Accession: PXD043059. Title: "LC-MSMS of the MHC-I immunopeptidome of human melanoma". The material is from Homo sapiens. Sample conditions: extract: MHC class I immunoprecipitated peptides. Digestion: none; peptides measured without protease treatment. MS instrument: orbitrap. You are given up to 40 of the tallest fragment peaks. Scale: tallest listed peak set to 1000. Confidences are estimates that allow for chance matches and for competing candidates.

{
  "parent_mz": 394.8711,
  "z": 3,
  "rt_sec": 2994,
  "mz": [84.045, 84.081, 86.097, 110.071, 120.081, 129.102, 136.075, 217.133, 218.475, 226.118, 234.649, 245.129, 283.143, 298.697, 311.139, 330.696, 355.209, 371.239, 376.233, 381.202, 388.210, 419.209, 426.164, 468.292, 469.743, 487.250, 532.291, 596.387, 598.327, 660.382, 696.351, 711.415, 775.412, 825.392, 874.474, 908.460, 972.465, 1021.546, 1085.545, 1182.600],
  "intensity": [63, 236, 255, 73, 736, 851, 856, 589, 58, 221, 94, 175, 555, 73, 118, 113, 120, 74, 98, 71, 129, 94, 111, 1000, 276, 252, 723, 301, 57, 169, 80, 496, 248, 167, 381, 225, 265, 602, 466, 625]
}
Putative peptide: PFYDKPM(ox)RI (near certain)
Modifications: oxidation on M7 | Protein match: U1 small nuclear ribonucleoprotein A (SNRPA, P09012) | Organism: Homo sapiens | Measured neutral mass: 1181.591 Da
Assignments: 468.29 -> y4-CH4SO+, 136.08 -> imm. Y, 120.08 -> imm. F, 532.29 -> y4+, 1182.60 -> p+, 1021.55 -> y8-CH4SO+, 217.13 -> a2+, 711.42 -> y6-CH4SO+, 1085.55 -> y8+, 874.47 -> y7-CH4SO+, 596.39 -> y5-CH4SO+, 469.74 -> y7++, 86.10 -> imm. L/I, 775.41 -> y6+, 84.08 -> imm. K-NH3, 245.13 -> b2+, 660.38 -> y5+, 388.21 -> y6++, 330.70 -> y5++, 426.16 -> FYD internal, 371.24 -> y3-CH4SO+, 298.70 -> y5-CH4SO++